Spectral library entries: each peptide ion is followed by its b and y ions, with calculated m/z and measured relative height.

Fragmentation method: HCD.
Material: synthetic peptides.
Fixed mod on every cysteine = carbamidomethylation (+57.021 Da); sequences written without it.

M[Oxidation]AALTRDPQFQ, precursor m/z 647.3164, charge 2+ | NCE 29
[147.076, 772] = y1,
[219.080, 999] = b2,
[290.117, 545] = b3,
[294.145, 999] = y2,
[403.201, 91] = b4,
[500.748, 318] = b9++,
[519.256, 227] = y4,
[574.282, 91] = b10++,
[775.377, 318] = b7,
[790.384, 182] = y6,
[891.432, 545] = y7,
[1000.488, 863] = b9,
[1004.516, 545] = y8,
[1075.553, 590] = y9,
[1147.556, 454] = b10

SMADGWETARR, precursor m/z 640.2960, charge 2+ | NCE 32
[175.119, 130] = y1,
[219.080, 110] = b2,
[290.117, 30] = b3,
[405.144, 10] = b4,
[409.717, 10] = y6++,
[438.228, 999] = y7++,
[495.741, 40] = y8++,
[503.305, 40] = y4,
[531.260, 50] = y9++,
[596.780, 30] = y10++,
[648.245, 10] = b6,
[875.448, 20] = y7,
[990.475, 10] = y8,
[1061.512, 10] = y9,
[1105.473, 50] = b10

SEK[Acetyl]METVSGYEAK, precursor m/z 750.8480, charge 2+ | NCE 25
[147.113, 40] = y1,
[217.082, 110] = b2,
[218.150, 90] = y2,
[347.193, 90] = y3,
[387.187, 769] = b3,
[510.256, 30] = y4,
[518.228, 210] = b4,
[567.277, 210] = y5,
[642.811, 739] = y11++,
[647.271, 130] = b5,
[654.309, 559] = y6,
[748.318, 40] = b6,
[753.378, 200] = y7,
[847.387, 40] = b7,
[854.425, 509] = y8,
[983.468, 909] = y9,
[1114.509, 999] = y10,
[1284.614, 200] = y11

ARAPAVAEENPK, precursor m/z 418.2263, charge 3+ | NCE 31
[147.113, 60] = y1,
[228.146, 20] = b2,
[234.140, 20] = b5++,
[244.166, 290] = y2,
[283.674, 20] = b6++,
[299.183, 110] = b3,
[344.169, 30] = y6++,
[358.208, 80] = y3,
[467.272, 999] = b5,
[487.251, 190] = y4,
[566.341, 290] = b6,
[616.294, 270] = y5,
[637.378, 50] = b7,
[687.331, 440] = y6,
[786.399, 30] = y7

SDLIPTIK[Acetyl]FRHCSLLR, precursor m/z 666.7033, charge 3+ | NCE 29
[175.119, 20] = y1,
[203.066, 40] = b2,
[316.150, 270] = b3,
[429.234, 20] = b4,
[629.846, 10] = y9++,
[686.388, 20] = y10++,
[736.911, 40] = y11++,
[785.438, 999] = y12++,
[841.980, 50] = y13++,
[898.522, 20] = y14++

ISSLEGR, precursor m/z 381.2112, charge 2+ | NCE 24
[175.119, 10] = y1,
[201.123, 240] = b2,
[232.140, 90] = y2,
[281.153, 10] = y5++,
[361.183, 140] = y3,
[474.267, 110] = y4,
[561.299, 789] = y5,
[648.331, 999] = y6

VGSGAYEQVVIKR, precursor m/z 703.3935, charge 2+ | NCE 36
[157.097, 200] = b2,
[175.119, 450] = y1,
[244.129, 50] = b3,
[301.151, 30] = b4,
[303.214, 240] = y2,
[372.188, 80] = b5,
[416.298, 360] = y3,
[436.272, 50] = y7++,
[515.366, 480] = y4,
[517.803, 150] = y8++,
[535.251, 20] = b6,
[553.322, 60] = y9++,
[581.833, 110] = y10++,
[614.435, 410] = y5,
[616.338, 20] = b12++,
[625.349, 110] = y11++,
[653.859, 160] = y12++,
[664.294, 20] = b7,
[742.493, 769] = y6,
[792.352, 40] = b8,
[871.536, 919] = y7,
[891.421, 30] = b9,
[1034.599, 999] = y8,
[1105.636, 230] = y9,
[1162.658, 220] = y10,
[1249.690, 130] = y11,
[1306.711, 200] = y12

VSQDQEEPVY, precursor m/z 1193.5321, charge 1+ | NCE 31
[187.108, 90] = b2,
[281.150, 320] = y2,
[315.166, 210] = b3,
[378.202, 999] = y3,
[430.193, 350] = b4,
[507.245, 120] = y4,
[558.252, 310] = b5,
[687.294, 330] = b6,
[816.337, 440] = b7,
[913.390, 120] = b8,
[1012.458, 90] = b9

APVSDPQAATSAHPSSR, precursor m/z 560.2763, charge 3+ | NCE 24
[169.097, 283] = b2,
[268.166, 162] = b3,
[292.151, 27] = y5++,
[355.198, 54] = b4,
[371.186, 13] = y7++,
[421.709, 27] = y8++,
[446.236, 189] = y4,
[457.228, 27] = y9++,
[470.225, 216] = b5,
[492.746, 27] = y10++,
[556.776, 27] = y11++,
[583.295, 67] = y5,
[605.302, 999] = y12++,
[617.297, 81] = b13++,
[654.332, 27] = y6,
[662.816, 229] = y13++,
[695.336, 13] = b7,
[706.332, 904] = y14++,
[741.364, 40] = y7,
[755.866, 540] = y15++,
[766.373, 13] = b8,
[804.392, 54] = y16++,
[842.411, 54] = y8,
[913.449, 40] = y9,
[984.486, 27] = y10,
[1096.527, 13] = b12

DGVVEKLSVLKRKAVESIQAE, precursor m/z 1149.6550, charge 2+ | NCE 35
[148.060, 90] = y1,
[219.098, 60] = y2,
[272.124, 999] = b3,
[347.156, 110] = y3,
[371.193, 310] = b4,
[500.235, 240] = b5,
[628.330, 90] = b6,
[726.948, 120] = b13++,
[741.414, 380] = b7,
[762.467, 100] = b14++,
[812.001, 120] = b15++,
[828.446, 90] = b8,
[876.523, 360] = b16++,
[920.039, 250] = b17++,
[964.562, 70] = y17++,
[976.581, 380] = b18++,
[1014.097, 110] = y18++,
[1040.599, 460] = b10,
[1076.128, 270] = b20++,
[1092.141, 500] = y20++,
[1130.616, 140] = y10,
[1258.711, 150] = y11,
[1371.795, 110] = y12,
[1470.864, 100] = y13

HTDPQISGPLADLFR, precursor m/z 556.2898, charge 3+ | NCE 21
[175.119, 30] = y1,
[290.130, 300] = b5++,
[322.187, 40] = y2,
[346.672, 619] = b6++,
[354.141, 80] = b3,
[390.188, 320] = b7++,
[416.240, 999] = y7++,
[418.698, 80] = b8++,
[435.271, 60] = y3,
[444.751, 450] = y8++,
[451.194, 20] = b4,
[467.225, 150] = b9++,
[488.267, 270] = y9++,
[523.767, 100] = b10++,
[544.809, 80] = y10++,
[550.298, 440] = y4,
[559.285, 110] = b11++,
[579.252, 999] = b5,
[621.336, 380] = y5,
[657.364, 50] = y12++,
[692.336, 350] = b6,
[734.420, 100] = y6,
[779.368, 240] = b7,
[831.472, 669] = y7,
[836.390, 450] = b8,
[888.494, 539] = y8,
[975.526, 579] = y9,
[1088.610, 70] = y10

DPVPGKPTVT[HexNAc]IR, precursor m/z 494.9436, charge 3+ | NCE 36
[175.119, 130] = y1,
[213.087, 689] = b2,
[288.203, 50] = y2,
[312.155, 210] = b3,
[445.253, 10] = y6++,
[509.301, 30] = y7++,
[586.338, 70] = y9++,
[592.330, 30] = y3,
[691.398, 30] = y4,
[792.446, 70] = y5,
[889.499, 999] = y6,
[891.493, 70] = b9,
[1017.594, 10] = y7,
[1074.615, 60] = y8

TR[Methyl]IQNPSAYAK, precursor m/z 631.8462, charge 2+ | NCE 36
[147.113, 430] = y1,
[218.150, 500] = y2,
[314.182, 60] = b5++,
[362.709, 50] = b6++,
[381.213, 220] = y3,
[406.225, 50] = b7++,
[441.743, 60] = b8++,
[452.250, 70] = y4,
[513.314, 60] = b4,
[627.357, 539] = b5,
[636.335, 70] = y6,
[811.442, 140] = b7,
[882.479, 999] = b8,
[991.521, 130] = y9,
[1045.542, 999] = b9,
[1116.580, 230] = b10

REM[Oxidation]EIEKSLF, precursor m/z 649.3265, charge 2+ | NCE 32
[166.086, 164] = y1,
[279.170, 224] = y2,
[286.151, 30] = b2,
[338.160, 15] = b5++,
[366.202, 30] = y3,
[433.186, 45] = b3,
[466.729, 75] = b7++,
[494.297, 134] = y4,
[510.245, 760] = b8++,
[562.229, 253] = b4,
[566.787, 432] = b9++,
[623.340, 30] = y5,
[675.313, 447] = b5,
[804.356, 999] = b6,
[932.451, 388] = b7,
[1019.483, 134] = b8